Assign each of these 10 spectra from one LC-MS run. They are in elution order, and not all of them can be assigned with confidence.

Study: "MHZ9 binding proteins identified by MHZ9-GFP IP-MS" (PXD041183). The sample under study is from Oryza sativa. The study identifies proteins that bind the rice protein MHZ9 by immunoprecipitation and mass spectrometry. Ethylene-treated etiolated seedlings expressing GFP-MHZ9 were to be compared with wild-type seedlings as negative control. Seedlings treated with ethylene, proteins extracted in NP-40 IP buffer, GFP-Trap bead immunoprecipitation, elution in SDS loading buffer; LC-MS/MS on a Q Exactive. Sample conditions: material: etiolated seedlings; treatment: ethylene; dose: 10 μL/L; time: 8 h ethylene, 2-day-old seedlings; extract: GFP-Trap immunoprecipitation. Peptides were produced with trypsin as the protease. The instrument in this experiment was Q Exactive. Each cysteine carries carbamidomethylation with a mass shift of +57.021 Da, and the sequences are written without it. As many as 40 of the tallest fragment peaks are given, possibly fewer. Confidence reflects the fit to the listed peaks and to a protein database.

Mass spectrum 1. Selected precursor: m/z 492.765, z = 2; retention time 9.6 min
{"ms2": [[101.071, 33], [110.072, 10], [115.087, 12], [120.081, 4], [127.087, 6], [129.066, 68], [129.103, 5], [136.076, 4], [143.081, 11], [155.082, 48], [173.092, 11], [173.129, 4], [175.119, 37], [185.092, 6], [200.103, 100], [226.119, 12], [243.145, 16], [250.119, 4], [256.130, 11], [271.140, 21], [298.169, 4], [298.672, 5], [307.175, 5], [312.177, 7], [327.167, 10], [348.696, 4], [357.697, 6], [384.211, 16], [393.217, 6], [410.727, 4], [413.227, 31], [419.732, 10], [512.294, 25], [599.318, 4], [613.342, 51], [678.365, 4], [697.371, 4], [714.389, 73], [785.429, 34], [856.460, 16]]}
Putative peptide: GAAATTVTHR (confidence 99%)
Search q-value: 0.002
Protein match: Os03g0605300 protein (OSJNBa0004G03.20, A3AK96)
Cleavage: one end was not made by the enzyme
Residues whose order the peaks leave open: G1-A2
Assignments: 175.119 y1, 312.177 y2, 413.227 y3, 512.294 y4, 613.342 y5, 307.175 y5++, 714.389 y6, 357.697 y6++, 785.429 y7, 393.217 y7++, 856.460 y8, 129.066 b2, 200.103 b3, 271.140 b4, 298.169 y5-H2O++, 348.696 y6-H2O++, 384.211 y7-H2O++, 419.732 y8-H2O++, 101.071 a2, 243.145 a4, 115.087 int(AA-CO), 143.081 int(AA), 155.082 int(AT-H2O), 173.092 int(AT), 110.072 immonium H

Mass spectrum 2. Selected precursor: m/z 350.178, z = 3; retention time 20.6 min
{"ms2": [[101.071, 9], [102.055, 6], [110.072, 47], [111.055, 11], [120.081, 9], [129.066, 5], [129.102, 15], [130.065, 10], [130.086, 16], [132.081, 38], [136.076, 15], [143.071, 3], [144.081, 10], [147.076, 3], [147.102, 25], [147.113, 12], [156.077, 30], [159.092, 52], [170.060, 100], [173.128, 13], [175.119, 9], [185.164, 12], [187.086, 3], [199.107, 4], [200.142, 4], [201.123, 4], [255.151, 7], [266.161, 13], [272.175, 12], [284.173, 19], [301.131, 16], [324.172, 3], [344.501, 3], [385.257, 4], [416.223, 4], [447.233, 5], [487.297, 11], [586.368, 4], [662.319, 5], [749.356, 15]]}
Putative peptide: WISSQYHK (confidence 99%)
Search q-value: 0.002
Cleavage: one end was not made by the enzyme
Residues whose order the peaks leave open: W1-I2, S4-Q5
Assignments: 147.113 y1, 284.173 y2, 447.233 y3, 662.319 y5, 749.356 y6, 129.102 y1-H2O, 130.086 y1-NH3, 266.161 y2-H2O, 272.175 a2, 344.501 precursor-NH3+++, 101.071 immonium Q, 110.072 immonium H, 136.076 immonium Y, 159.092 immonium W

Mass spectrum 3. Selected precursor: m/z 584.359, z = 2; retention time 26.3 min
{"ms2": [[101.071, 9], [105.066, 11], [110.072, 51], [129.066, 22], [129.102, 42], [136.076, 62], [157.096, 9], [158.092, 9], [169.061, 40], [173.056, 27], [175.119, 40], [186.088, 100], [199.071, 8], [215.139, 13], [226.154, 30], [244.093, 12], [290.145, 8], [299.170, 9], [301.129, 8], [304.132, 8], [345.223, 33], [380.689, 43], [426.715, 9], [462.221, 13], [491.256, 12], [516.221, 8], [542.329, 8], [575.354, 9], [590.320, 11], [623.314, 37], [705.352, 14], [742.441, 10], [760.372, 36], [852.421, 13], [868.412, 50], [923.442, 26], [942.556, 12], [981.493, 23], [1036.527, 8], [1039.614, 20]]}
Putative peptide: KPSITVIQGPK (confidence 65%)
Assignments: 542.329 y5, 742.441 y7, 942.556 y9, 1039.614 y10, 226.154 b2, 129.102 y1-H2O, 575.354 precursor-H2O++, 101.071 immonium Q

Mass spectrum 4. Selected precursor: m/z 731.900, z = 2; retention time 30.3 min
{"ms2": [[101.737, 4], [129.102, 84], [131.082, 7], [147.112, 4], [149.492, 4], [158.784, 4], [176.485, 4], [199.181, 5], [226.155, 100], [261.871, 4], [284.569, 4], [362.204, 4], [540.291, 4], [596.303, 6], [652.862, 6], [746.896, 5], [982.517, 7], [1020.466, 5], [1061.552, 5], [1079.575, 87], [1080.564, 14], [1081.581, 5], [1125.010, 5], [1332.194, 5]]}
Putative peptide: SAPKPTATLSFGGTK (confidence 90%)
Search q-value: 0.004
Protein match: Os04g0573300 protein (Os04g0573300, A0A0P0WDQ9)
Residues whose order the peaks leave open: S1-A2, P3-K4, T6-L9, S10-F11, G12-T14
Assignments: 147.112 y1, 362.204 y4, 596.303 y6, 982.517 y10, 1079.575 y11, 540.291 y11++, 652.862 y13++, 129.102 y1-H2O, 1061.552 y11-H2O, 131.082 a2

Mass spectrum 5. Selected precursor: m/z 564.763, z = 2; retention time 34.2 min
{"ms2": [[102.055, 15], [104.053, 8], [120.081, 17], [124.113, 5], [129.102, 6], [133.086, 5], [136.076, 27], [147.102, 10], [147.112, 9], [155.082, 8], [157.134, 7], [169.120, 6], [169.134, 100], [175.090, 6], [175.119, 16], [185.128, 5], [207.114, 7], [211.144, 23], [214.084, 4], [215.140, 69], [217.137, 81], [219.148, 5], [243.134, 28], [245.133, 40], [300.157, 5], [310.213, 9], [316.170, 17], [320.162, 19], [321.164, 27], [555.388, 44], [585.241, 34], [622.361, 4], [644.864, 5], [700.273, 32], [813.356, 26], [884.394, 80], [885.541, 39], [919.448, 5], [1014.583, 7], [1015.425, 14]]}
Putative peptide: LMALDSCYR (confidence 99%)
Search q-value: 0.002
Cleavage: one end was not made by the enzyme
Residues whose order the peaks leave open: S6-Y8
Assignments: 175.119 y1, 585.241 y4, 700.273 y5, 813.356 y6, 884.394 y7, 1015.425 y8, 245.133 b2, 316.170 b3, 217.137 a2, 157.134 int(AL-CO), 185.128 int(AL), 300.157 int(ALD), 104.053 immonium M, 136.076 immonium Y

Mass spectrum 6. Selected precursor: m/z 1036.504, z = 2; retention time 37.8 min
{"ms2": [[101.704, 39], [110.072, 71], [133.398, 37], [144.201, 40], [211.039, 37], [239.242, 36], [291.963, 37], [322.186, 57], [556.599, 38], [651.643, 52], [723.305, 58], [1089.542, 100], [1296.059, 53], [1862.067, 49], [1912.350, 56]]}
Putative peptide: ALHGGNFQGTPIGVSMDNTR (confidence 60%)
Assignments: 723.305 y6, 1089.542 y10, 322.186 b3, 110.072 immonium H

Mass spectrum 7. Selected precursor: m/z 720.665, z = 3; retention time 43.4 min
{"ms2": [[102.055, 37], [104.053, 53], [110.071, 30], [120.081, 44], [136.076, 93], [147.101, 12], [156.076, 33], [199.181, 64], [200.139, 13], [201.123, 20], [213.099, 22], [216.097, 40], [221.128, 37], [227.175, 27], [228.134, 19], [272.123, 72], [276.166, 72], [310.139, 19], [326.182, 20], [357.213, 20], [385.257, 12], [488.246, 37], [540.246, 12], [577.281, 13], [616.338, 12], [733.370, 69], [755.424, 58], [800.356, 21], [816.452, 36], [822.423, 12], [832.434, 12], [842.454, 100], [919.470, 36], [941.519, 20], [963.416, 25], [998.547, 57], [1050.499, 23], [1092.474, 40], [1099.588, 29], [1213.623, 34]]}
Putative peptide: QPTFTADGYEMSVGVNHLGH (confidence 90%)
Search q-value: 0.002
Protein match: Protochlorophyllide reductase A, chloroplastic (PORA, Q7XKF3)
Cleavage: one end was not made by the enzyme
Residues whose order the peaks leave open: Q1-E10, G14-V15, N16-H17
Assignments: 156.076 y1, 213.099 y2, 326.182 y3, 577.281 y5, 733.370 y7, 832.434 y8, 919.470 y9, 1050.499 y10, 310.139 b3-NH3, 800.356 b8-H2O, 963.416 b9-H2O, 1092.474 b10-H2O, 102.055 immonium E, 104.053 immonium M, 110.071 immonium H, 120.081 immonium F, 136.076 immonium Y

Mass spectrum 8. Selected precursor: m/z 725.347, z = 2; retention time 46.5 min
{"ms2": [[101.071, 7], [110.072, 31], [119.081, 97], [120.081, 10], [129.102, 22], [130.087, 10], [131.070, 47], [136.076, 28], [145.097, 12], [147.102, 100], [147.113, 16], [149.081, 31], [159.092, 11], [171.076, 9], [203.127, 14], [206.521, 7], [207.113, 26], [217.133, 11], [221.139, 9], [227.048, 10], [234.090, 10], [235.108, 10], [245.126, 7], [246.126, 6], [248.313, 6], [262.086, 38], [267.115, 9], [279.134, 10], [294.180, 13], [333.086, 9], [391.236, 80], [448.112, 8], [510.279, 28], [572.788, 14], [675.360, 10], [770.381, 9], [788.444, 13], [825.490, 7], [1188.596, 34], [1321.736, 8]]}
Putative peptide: TCGDDILFHPFK (confidence 99%)
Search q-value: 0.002
Cleavage: one end was not made by the enzyme
Residues whose order the peaks leave open: T1-C2, G3-I6, F8-H9
Assignments: 147.113 y1, 294.180 y2, 391.236 y3, 675.360 y5, 788.444 y6, 1188.596 y10, 262.086 b2, 129.102 y1-H2O, 130.087 y1-NH3, 510.279 y4-H2O, 234.090 a2, 333.086 int(CGD), 448.112 int(CGDD), 110.072 immonium H, 120.081 immonium F

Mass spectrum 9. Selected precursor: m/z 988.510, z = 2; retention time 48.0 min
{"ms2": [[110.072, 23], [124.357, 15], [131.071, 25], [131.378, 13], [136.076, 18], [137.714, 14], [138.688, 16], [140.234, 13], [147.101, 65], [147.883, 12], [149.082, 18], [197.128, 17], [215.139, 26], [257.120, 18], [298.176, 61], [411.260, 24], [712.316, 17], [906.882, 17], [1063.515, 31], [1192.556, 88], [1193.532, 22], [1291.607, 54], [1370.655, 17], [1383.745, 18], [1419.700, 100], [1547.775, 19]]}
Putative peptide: ITTLQGAVEECSASLVAAR (confidence 90%)
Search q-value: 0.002
Cleavage: one end was not made by the enzyme
Residues whose order the peaks leave open: I1-T2, T3-L4, G6-A7, E10-R19
Assignments: 1063.515 y10, 1192.556 y11, 1291.607 y12, 1419.700 y14, 1547.775 y15, 215.139 b2, 197.128 b2-H2O, 298.176 b3-H2O, 411.260 b4-H2O

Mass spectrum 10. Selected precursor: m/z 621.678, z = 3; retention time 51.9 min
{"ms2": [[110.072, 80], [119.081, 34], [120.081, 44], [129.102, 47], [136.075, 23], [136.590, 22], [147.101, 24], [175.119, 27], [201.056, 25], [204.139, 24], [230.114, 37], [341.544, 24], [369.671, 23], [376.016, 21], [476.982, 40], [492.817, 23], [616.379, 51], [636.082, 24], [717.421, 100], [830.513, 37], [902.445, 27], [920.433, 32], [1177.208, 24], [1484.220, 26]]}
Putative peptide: TQYLDDIAILTGATVIR (confidence 90%)
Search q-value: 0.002
Residues whose order the peaks leave open: T1-Q2, Y3-A8, G12-I16
Assignments: 175.119 y1, 616.379 y6, 717.421 y7, 830.513 y8, 230.114 b2, 920.433 b8, 136.075 immonium Y